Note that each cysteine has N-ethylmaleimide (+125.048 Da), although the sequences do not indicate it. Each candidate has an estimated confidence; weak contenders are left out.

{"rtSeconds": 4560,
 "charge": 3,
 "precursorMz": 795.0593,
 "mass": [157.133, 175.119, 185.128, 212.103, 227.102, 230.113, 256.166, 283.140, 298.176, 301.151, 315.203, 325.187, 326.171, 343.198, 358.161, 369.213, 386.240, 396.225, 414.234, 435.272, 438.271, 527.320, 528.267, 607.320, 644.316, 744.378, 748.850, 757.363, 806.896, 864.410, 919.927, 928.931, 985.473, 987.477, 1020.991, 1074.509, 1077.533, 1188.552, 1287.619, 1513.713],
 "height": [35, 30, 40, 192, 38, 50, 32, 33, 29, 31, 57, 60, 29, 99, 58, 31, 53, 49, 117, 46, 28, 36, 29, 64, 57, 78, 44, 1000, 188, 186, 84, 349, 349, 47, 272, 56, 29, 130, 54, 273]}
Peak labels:
* 157.133 = int(AL-CO)
* 175.119 = y1
* 185.128 = int(AL)
* 212.103 = b3-H2O
* 227.102 = int(PE)
* 230.113 = b3
* 256.166 = int(ALA)
* 283.140 = int(VNS-H2O)
* 301.151 = int(VNS)
* 315.203 = a4
* 325.187 = b4-H2O
* 326.171 = int(VPE)
* 343.198 = b4
* 358.161 = int(LQ[+0.9840]D)
* 386.240 = a5
* 396.225 = b5-H2O
* 414.234 = b5
* 435.272 = y3
* 527.320 = b6
* 607.320 = y5
* 644.316 = y11²⁺
* 744.378 = y6
* 748.850 = y13-NH3²⁺
* 757.363 = y13²⁺
* 806.896 = y14²⁺
* 864.410 = y15²⁺
* 919.927 = y16-H2O²⁺
* 928.931 = y16²⁺
* 985.473 = y17²⁺
* 987.477 = y8
* 1020.991 = y18²⁺
* 1074.509 = y9
* 1077.533 = y19²⁺
* 1188.552 = y10
* 1287.619 = y11
* 1513.713 = y13
Possible identities: {"ASALALQ[+0.9840]DVPEVNSGWHGDFIR": "99%"}
Precursor error: -1.8 ppm; Order taken from the database: A1-A3, P10-E11, G15-W16, G18-D19, F20-I21

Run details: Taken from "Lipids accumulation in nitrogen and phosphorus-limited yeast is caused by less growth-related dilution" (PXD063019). Organisms in this study: Yarrowia lipolytica and Rhodotorula toruloides. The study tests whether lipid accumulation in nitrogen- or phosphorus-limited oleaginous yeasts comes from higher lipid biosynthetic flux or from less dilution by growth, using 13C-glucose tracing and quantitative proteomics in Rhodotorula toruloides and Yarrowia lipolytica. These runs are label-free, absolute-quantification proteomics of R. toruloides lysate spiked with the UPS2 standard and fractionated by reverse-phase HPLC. Experimental condition: strain: IFO0880; material: cells; method: label-free data-dependent acquisition, Orbitrap Fusion Lumos. The peptides result from digestion with trypsin. Spectra were acquired by HCD fragmentation.